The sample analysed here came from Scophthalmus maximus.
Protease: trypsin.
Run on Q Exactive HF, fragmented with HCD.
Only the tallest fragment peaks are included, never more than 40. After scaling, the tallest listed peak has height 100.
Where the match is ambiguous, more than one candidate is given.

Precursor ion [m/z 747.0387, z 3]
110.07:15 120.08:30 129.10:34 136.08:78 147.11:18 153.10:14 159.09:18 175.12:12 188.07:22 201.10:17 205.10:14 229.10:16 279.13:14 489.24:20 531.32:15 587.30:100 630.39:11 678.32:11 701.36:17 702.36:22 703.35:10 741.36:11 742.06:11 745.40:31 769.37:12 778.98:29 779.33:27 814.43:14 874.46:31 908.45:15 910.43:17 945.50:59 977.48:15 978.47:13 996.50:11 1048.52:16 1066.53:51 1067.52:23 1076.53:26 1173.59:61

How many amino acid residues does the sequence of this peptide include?
A total of 21 residues.

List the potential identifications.
1. FGSKPEVYSAPMAEDVGVEVK (confidence 0.99)

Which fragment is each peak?
- imm F, 120.08
- y1-H2O+, 129.10
- imm Y, 136.08
- y1+, 147.11
- int PM-CO, 201.10
- b2+, 205.10
- int PM, 229.10
- b9-H2O++, 489.24
- y5+, 531.32
- y11++, 587.30
- y6+, 630.39
- precursor-NH3+++, 741.36
- b7+, 745.40
- y8+, 874.46
- b8+, 908.45
- y17++, 910.43
- y9+, 945.50
- b9-H2O+, 977.48
- b9-NH3+, 978.47
- b10-H2O+, 1048.52
- b10+, 1066.53
- y10+, 1076.53
- y11+, 1173.59

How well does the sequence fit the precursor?
Against the calculated m/z of 747.0366, the error is +2.9 ppm.

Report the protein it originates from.
Protein-glutamine gamma-glutamyltransferase K (tgm1l1, A0A8D3DGB8), residues 561 to 581; it is shared, with other genes numbering 1.

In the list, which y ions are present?
y1, y5, y6, y8, y9, y10, y11 and y17.

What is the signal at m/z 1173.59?
The peak at m/z 1173.59 is assigned to y11+, which represents the last 11 residues (PMAEDVGVEVK), charge 1+.